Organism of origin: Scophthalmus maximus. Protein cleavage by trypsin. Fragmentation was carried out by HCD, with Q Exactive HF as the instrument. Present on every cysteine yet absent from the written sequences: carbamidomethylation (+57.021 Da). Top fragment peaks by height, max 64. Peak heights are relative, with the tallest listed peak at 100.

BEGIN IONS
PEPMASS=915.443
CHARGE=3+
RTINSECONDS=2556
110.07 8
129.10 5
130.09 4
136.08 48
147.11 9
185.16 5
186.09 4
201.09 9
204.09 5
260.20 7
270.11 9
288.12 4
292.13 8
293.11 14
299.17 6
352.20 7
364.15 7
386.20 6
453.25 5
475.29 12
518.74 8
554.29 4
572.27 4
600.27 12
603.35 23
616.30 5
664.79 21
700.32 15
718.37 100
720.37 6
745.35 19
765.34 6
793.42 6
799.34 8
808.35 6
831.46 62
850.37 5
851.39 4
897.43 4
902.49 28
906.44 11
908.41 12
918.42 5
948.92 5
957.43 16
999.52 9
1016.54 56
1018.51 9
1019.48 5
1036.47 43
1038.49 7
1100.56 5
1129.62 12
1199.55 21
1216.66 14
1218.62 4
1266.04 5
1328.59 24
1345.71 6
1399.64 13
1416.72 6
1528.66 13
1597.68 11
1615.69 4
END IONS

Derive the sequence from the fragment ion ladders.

Charge 3+ and m/z 915.443 put the neutral mass of the precursor at 2743.307 Da.

y ladder, starting at 19.018 for water plus a proton, read from the C-terminus:
y1 147.11: +128.09 = K
y2 260.20: +113.09 = L/I
y4 475.29: +215.09 = a gap consistent with N + T, or Q + S
y ion 603.35: +128.06 = a gap consistent with Q, or A + G
y ion 718.37: +115.02 = a mass that would fit D
y ion 831.46: +113.09 = L/I
y ion 902.49: +71.03 = A
y ion 1016.54: +114.05 = N
y ion 1129.62: +113.08 = L/I
y ion 1216.66: +87.04 = S
y ion 1345.71: +129.05 = E
Final y -> MH+: 1398.60 = unidentified residues

b ladder, starting at 1.007 for a proton, read from the N-terminus:
b ion 352.20: +351.19 = unidentified residues
b ion 453.25: +101.05 = T
b ion 616.30: +163.05 = Y
b ion 745.35: +129.05 = E
b ion 908.41: +163.06 = Y
b ion 1036.47: +128.06 = Q
b ion 1328.59: +292.12 = a gap consistent with E + Y
b ion 1528.66: +200.07 = a gap consistent with A + E
b ion 1615.69: +87.03 = S

Given the precursor mass, the b ion at 1328.59 and the y ion at 1345.71 break bonds that are 71.02 apart: A

Sequence with mass gaps: {351.19}TYEYQ{292.12}AESLNAL{115.02}{128.06}{215.09}LK. L = Leu or Ile.

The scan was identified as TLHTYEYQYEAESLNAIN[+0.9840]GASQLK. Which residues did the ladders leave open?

351.19: TLH, 351.191 by calculation
292.12: YE, 292.106 by calculation
115.02: N[+0.9840], 115.027 by calculation
128.06: GA, 128.059 by calculation
215.09: SQ, 215.091 by calculation
Peptide mass: 2743.298 Da (calculated).

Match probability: 99%
Peak annotations: 147.11 -> y1, 260.20 -> y2, 475.29 -> y4, 603.35 -> y6, 718.37 -> y7, 831.46 -> y8, 902.49 -> y9, 1016.54 -> y10, 1129.62 -> y11, 1216.66 -> y12, 1345.71 -> y13, 1416.72 -> y14, 352.20 -> b3, 453.25 -> b4, 616.30 -> b5, 745.35 -> b6, 908.41 -> b7, 1036.47 -> b8, 518.74 -> b8++, 600.27 -> b9++, 1328.59 -> b10, 664.79 -> b10++, 700.32 -> b11++, 1528.66 -> b12, 1615.69 -> b13, 808.35 -> b13++, 957.43 -> b16++, 129.10 -> y1-H2O, 130.09 -> y1-NH3, 999.52 -> y10-NH3, 1597.68 -> b13-H2O, 799.34 -> b13-H2O++, 948.92 -> b16-NH3++, 186.09 -> internal NA, 201.09 -> internal EA, 270.11 -> internal AES-H2O, 288.12 -> internal AES, 292.13 -> internal YQ, 293.11 -> internal YE, 299.17 -> internal LNA, 364.15 -> internal YEA, 386.20 -> internal SLNA, 110.07 -> imm(H), 136.08 -> imm(Y)